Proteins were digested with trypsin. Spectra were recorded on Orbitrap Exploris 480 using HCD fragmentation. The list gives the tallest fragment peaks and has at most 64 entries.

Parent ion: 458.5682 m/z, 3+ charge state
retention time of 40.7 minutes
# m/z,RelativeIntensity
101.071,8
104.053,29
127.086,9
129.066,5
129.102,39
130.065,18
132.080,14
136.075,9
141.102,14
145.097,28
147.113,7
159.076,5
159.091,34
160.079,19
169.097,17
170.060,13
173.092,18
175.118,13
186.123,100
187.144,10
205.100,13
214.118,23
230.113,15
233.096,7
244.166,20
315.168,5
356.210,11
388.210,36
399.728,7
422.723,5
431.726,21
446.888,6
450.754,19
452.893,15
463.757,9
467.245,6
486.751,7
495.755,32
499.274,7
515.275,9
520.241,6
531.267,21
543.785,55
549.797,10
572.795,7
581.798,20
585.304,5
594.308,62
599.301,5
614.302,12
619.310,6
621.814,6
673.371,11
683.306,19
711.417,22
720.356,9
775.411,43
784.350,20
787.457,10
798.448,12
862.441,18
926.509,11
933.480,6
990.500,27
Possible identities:
1) WTGEGTSNRIPR - 0.90
Modified residues: none
Chemical formula: C58H92N20O19
Matched intensity: 19%
Backbone bonds with an ion: 5 of 11
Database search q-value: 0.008
Observed mass: 1372.683 Da
Residues whose order the peaks leave open: G5-P11
Matched peaks: 159.091 (Imm-W), 175.118 (y_1), 450.754 (y_8++), 452.893 (precursor-NH3+++), 515.275 (y_9++), 543.785 (y_10++), 585.304 (y_11-H2O++), 594.308 (y_11++)
Apparently also in the isolation window: NVTAGASPM[Oxidation]DIKR [z=3] - 214.118 (b_2), 315.168 (b_3), 775.411 (y_6), 862.441 (y_7), 933.480 (y_8), 990.500 (y_9)